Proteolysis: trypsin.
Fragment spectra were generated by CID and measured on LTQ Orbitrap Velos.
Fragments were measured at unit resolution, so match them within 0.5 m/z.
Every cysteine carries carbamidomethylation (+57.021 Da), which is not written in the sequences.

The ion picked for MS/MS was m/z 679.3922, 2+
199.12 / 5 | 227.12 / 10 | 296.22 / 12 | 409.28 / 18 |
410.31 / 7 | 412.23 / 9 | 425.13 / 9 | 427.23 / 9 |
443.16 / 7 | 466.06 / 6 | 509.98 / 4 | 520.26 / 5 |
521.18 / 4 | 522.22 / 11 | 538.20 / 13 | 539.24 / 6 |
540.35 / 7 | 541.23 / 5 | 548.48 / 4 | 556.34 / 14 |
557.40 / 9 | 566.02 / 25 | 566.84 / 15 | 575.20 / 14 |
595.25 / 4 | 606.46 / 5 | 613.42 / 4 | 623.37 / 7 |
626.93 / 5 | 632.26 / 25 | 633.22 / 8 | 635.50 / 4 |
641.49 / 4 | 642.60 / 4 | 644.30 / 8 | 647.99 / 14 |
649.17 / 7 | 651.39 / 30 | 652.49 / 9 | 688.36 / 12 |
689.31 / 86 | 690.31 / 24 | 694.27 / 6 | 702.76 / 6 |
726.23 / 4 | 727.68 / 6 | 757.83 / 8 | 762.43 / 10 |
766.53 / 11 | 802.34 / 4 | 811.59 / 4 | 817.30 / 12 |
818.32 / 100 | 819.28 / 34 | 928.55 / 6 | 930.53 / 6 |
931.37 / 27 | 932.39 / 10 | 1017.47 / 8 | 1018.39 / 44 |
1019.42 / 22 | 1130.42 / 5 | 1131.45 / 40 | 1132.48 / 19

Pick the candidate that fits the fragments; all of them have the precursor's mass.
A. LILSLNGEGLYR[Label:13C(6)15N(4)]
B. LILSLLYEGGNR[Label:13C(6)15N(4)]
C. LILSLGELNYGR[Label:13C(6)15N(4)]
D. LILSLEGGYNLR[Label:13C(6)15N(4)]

D (LILSLEGGYNLR[Label:13C(6)15N(4)]). Matched b and y ion counts: 11 for A, 11 for B, 13 for C and 16 for D.

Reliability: confident
Peak assignments: [(818.32, "y7"), (689.31, "y6"), (1018.39, "y9"), (1131.45, "y10"), (819.28, "y7 isotope"), (651.39, "b6-H2O"), (931.37, "y8"), (632.26, "y5"), (690.31, "y6 isotope"), (1019.42, "y9 isotope"), (1132.48, "y10 isotope"), (409.28, "b4-H2O"), (575.20, "y4"), (522.22, "b5-H2O"), (932.39, "y8 isotope"), (227.12, "b2"), (412.23, "y3"), (427.23, "b4"), (652.49, "b6-H2O isotope"), (633.22, "y5 isotope"), (540.35, "b5"), (410.31, "b4-H2O isotope"), (466.06, "y8^2+"), (928.55, "b9-H2O"), (199.12, "a2"), (726.23, "b7")]